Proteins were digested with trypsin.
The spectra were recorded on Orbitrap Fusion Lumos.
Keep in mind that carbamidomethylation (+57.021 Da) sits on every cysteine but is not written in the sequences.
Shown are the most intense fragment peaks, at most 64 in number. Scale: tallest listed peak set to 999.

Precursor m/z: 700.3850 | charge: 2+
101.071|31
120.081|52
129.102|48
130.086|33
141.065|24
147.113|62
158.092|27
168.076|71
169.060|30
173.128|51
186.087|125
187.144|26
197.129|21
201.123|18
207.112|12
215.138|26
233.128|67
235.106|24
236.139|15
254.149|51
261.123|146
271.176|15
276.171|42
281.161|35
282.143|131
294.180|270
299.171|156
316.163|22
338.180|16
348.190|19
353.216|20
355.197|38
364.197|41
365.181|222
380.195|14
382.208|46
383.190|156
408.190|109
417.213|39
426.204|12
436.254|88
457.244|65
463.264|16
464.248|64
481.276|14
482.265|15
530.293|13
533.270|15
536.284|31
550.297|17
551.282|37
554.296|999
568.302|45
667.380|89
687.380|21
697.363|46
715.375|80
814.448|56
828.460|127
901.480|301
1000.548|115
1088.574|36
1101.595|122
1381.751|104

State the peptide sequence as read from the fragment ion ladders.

The 2+ precursor at m/z 700.3850 corresponds to a neutral mass of 1398.755 Da.

y-ion series, C-terminus onward, starting at 19.018 (water plus a proton):
y1 147.113: +128.095 = K
y2 294.180: +147.067 = F
y3 457.244: +163.064 = Y
y4 554.296: +97.052 = P
y5 667.380: +113.084 = L/I
y6 814.448: +147.068 = F
y7 901.480: +87.032 = S
y8 1000.548: +99.068 = V
y9 1101.595: +101.047 = T
Delta (MH+ - last y): 298.17 = residues not identified by this step

b ions, from the N-terminus, starting at a proton (1.007):
b2 186.087: +185.080 = tentatively A + N, or G + Q, order unknown
b3 299.171: +113.084 = L/I

So far the sequence reads [185.080 Da]LTVSFLPYFK, with masses in place of the unread parts. I and L are not distinguished.

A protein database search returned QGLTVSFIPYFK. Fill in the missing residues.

Gap 185.080 -> QG (185.080)
The peptide's calculated mass is 1398.755 Da.

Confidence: 99%
Matched peaks:
101.071,a1
120.081,immonium F
129.102,y1-H2O
130.086,y1-NH3
147.113,y1
158.092,a2
168.076,b2-H2O
169.060,b2-NH3
173.128,int TV-CO
186.087,b2
187.144,int LT-CO
197.129,int LT-H2O
201.123,int TV
207.112,int SF-CO
215.138,int LT
233.128,int PY-CO
235.106,int SF
261.123,int PY
271.176,a3
276.171,y2-H2O
281.161,b3-H2O
282.143,b3-NH3
294.180,y2
299.171,b3
348.190,int SFI
382.208,b4-H2O
383.190,b4-NH3
408.190,int PYF
457.244,y3
481.276,b5-H2O
482.265,b5-NH3
536.284,y4-H2O
554.296,y4
667.380,y5
715.375,b7-H2O
814.448,y6
828.460,b8-H2O
901.480,y7
1000.548,y8
1088.574,b10-H2O
1101.595,y9